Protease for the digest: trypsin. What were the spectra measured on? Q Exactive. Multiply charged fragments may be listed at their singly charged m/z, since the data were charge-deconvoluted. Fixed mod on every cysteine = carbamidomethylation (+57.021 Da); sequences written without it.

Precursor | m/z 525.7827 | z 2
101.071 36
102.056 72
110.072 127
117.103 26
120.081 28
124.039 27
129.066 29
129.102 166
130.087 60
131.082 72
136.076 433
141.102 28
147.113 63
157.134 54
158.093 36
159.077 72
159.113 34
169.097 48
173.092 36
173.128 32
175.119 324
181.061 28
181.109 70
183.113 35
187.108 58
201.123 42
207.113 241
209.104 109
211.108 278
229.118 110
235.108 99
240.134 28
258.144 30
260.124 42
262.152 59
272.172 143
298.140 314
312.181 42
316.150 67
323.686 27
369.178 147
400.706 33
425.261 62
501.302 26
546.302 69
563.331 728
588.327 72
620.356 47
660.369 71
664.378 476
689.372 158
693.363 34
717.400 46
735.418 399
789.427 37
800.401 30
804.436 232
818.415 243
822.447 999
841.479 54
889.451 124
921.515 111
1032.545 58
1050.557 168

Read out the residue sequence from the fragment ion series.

The precursor sits at m/z 525.7827 with charge 2+, so the neutral mass is 1049.551 Da.

y ladder, starting at 19.018 for water plus a proton, read from the C-terminus:
y1 175.119: +156.101 = R
y(n) 563.331: +388.212 = an unresolved gap
y(n) 664.378: +101.047 = T
y(n) 735.418: +71.040 = A
y(n) 822.447: +87.029 = S
y(n) 921.515: +99.068 = V
From the end of the y ladder to the whole peptide (MH+): 129.04 = a mass that would fit E

b ions read from the N-terminal end; the starting point is a proton (1.007):
b2 229.118: +228.111 = a gap that fits D + L/I, or E + V, or M + P (order open)
b3 316.150: +87.032 = S

These singly charged ions give only part of the sequence: <gap 129.04>VSAT<gap 388.212>R.

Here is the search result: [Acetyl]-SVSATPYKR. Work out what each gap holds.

129.04 = [Acetyl]-S (calculated 129.043)
388.212 = PYK (calculated 388.211)
Total: 1049.551 Da calculated, 1049.551 Da from the precursor.

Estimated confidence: 99%
Annotation: a1 at 102.056, internal SA-CO at 131.082, imm Y at 136.076, y1-NH3 at 158.093, internal SA at 159.077, internal VS-CO at 159.113, internal VS-H2O at 169.097, internal AT at 173.092, y1 at 175.119, internal VS at 187.108, a2 at 201.123, b2-H2O at 211.108, b2 at 229.118, internal VSA-H2O at 240.134, internal VSA at 258.144, internal SAT at 260.124, b3-H2O at 298.140, b3 at 316.150, y5-H2O^2 at 323.686, b4-H2O at 369.178, y4-NH3 at 546.302, y4 at 563.331, y5 at 664.378, y6-H2O at 717.400, y6 at 735.418, y7-H2O at 804.436, y7 at 822.447, y8 at 921.515, parent at 1050.557